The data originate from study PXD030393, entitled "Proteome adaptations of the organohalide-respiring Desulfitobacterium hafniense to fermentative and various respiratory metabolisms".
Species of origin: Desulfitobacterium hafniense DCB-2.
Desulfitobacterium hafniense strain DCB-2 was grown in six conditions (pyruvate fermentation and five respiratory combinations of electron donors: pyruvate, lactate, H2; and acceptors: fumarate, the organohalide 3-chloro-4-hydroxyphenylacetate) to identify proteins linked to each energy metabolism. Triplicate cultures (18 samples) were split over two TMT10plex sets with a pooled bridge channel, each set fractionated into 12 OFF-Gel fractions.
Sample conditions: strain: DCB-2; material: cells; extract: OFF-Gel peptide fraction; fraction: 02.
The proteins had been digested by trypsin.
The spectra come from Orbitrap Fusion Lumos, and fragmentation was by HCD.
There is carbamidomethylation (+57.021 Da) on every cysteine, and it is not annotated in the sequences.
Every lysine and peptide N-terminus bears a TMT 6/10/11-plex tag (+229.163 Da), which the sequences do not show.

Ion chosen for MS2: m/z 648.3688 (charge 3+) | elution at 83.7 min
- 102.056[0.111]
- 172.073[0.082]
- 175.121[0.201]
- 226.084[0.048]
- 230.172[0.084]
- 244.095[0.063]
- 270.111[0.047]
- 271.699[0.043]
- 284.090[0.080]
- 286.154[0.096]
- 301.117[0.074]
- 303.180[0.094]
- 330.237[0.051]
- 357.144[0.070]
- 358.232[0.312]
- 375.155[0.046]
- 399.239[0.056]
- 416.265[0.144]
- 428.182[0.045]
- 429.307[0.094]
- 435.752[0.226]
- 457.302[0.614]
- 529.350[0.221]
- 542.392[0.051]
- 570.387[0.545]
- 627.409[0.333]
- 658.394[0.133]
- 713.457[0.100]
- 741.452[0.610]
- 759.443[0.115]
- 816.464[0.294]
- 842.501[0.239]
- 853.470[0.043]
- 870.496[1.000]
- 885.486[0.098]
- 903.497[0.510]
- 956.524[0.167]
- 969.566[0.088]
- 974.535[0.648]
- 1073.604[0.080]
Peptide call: QVIGNEVASGTEIIQR
Posterior probability: 99%
Mass error: +8.2 ppm
Matched intensity: 94%
Species: Desulfitobacterium hafniense
Order not fixed by the main ion series: none
Annotation:
175.121,y1
303.180,y2
416.265,y3
529.350,y4
658.394,y5
759.443,y6
816.464,y7
903.497,y8
974.535,y9
1073.604,y10
358.232,b1
457.302,b2
570.387,b3
627.409,b4
741.452,b5
870.496,b6
969.566,b7
286.154,y2-NH3
399.239,y3-NH3
885.486,y8-H2O
956.524,y9-H2O
853.470,b6-NH3
330.237,a1
429.307,a2
542.392,a3
713.457,a5
842.501,a6
172.073,internal-GN
226.084,internal-NE-H2O
244.095,internal-NE
301.117,internal-GNE
375.155,internal-SGTE
102.056,immonium E
230.172,intact tag